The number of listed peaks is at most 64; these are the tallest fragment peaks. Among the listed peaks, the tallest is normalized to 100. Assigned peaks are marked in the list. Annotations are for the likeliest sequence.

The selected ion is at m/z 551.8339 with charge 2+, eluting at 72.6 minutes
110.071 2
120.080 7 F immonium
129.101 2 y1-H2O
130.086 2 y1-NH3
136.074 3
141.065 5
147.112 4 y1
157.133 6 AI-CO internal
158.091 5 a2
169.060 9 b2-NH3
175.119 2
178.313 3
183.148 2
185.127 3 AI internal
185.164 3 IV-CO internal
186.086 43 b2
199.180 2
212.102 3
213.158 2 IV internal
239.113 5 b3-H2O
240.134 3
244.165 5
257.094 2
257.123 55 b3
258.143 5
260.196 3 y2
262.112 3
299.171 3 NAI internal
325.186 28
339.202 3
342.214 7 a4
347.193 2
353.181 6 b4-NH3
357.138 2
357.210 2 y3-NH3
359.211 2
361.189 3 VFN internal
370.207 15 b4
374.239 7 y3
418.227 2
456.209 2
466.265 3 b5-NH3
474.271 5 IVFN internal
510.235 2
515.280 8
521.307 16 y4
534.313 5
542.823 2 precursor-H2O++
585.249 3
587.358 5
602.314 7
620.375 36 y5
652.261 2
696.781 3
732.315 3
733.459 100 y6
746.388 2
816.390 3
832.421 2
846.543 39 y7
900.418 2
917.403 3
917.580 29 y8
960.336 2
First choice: ANAIIVFNLK
How sure: 99%
Chemical formula: C52H87N13O13
Calculated monoisotopic mass: 1101.6546 Da
Intensity explained: 76%
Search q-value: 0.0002
Species: Yarrowia lipolytica
Neutral mass: 1101.653 Da

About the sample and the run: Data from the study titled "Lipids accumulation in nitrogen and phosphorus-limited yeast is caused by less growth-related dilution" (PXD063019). The study's record names Yarrowia lipolytica and Rhodotorula toruloides. Sample details: strain: IFO0880; material: cells; method: label-free data-dependent acquisition, Orbitrap Fusion Lumos. Cleavage enzyme: trypsin. Ions fragmented via HCD.